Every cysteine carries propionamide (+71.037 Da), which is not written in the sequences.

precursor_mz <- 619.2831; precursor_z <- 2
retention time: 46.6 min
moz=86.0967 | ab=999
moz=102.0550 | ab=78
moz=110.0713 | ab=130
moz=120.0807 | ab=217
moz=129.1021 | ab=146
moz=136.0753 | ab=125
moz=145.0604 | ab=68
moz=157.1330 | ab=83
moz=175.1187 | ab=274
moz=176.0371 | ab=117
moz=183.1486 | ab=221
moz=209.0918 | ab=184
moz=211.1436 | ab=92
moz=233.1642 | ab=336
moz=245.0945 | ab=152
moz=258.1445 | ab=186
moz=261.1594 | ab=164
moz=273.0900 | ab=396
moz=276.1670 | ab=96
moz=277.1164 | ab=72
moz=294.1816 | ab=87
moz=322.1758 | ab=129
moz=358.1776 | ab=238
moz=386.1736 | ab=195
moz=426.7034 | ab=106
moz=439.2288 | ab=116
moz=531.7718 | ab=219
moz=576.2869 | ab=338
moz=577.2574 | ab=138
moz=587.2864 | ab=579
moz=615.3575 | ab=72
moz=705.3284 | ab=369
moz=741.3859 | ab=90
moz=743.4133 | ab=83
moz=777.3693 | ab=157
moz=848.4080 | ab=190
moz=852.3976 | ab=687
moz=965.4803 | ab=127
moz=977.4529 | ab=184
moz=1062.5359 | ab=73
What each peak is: 175.1187 is y1+; 276.1670 is y2+; 439.2288 is y3+; 576.2869 is y4+; 705.3284 is y5+; 852.3976 is y6+; 426.7034 is y6++; 965.4803 is y7+; 1062.5359 is y8+; 531.7718 is y8++; 176.0371 is b1+; 273.0900 is b2+; 386.1736 is b3+; 209.0918 is b2-CH4SO+; 322.1758 is b3-CH4SO+; 245.0945 is a2+; 358.1776 is a3+; 587.2864 is prec-CH4SO++; 183.1486 is int. PL-CO; 211.1436 is int. PL; 233.1642 is int. LF-CO; 261.1594 is int. LF; 277.1164 is int. FE; 86.0967 is imm L/I; 102.0550 is imm E; 110.0713 is imm H; 120.0807 is imm F; 136.0753 is imm Y
Ranked matches:
1) [Formyl]-M[Oxidation]PLFEHYTR	90%
Formula: C56H80N14O16S | Precursor error: -6.5 ppm | Matched intensity: 82% | Bonds covered: 8 of 8 | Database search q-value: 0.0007 | Species: Bos taurus | Measured neutral mass: 1236.552 Da

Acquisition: Sample source (organism): Bos taurus. Recorded for this sample: strain: German Holstein; material: kidney cortex and medulla; medium: total mixed ration, 15% crude protein. Protein cleavage by trypsin. What were the spectra measured on? Q Exactive HF.